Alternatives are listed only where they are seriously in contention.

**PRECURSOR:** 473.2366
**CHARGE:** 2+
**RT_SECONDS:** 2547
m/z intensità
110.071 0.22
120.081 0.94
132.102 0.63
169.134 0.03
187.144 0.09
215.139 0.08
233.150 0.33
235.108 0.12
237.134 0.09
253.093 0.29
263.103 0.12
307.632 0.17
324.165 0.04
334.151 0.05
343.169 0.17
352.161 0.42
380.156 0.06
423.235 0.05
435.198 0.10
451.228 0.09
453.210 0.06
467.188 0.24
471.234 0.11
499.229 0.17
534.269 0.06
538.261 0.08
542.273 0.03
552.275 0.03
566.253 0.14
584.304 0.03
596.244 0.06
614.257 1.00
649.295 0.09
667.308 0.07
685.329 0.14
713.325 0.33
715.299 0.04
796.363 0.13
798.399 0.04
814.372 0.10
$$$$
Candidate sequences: {"FDVHDVTL": 0.99}
Formula: C43H64N10O14; Theoretical neutral mass: 944.4603 Da; Precursor mass error: -1.8 ppm; Matched intensity: 84%; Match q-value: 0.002; Peptide ends: one end was not made by the enzyme
Annotated peaks: 614.26 b5, 120.08 immonium F, 132.10 y1, 352.16 internal-DVH, 233.15 y2, 713.33 b6, 253.09 internal-HD, 467.19 internal-DVHD, 110.07 immonium H, 307.63 b5(2+), 499.23 b4, 685.33 a6, 796.36 b7-18, 235.11 a2, 263.10 b2, 471.23 a4, 814.37 b7, 237.13 internal-VH, 451.23 internal-VHDV, 215.14 y2-18, 453.21 internal-HDVT, 596.24 b5-18, 798.40 y7, 584.30 y5

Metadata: The sample derives from Homo sapiens. Conditions of this sample: strain: HEK293T; material: cells, anti-FLAG immunoprecipitate (DVL3 gel band); genotype: FLAG-DVL3 overexpression; treatment: NEK2 co-expression; extract: unenriched digest. The proteins underwent trypsin digestion. Spectra from LTQ Orbitrap Elite, fragmentation method HCD.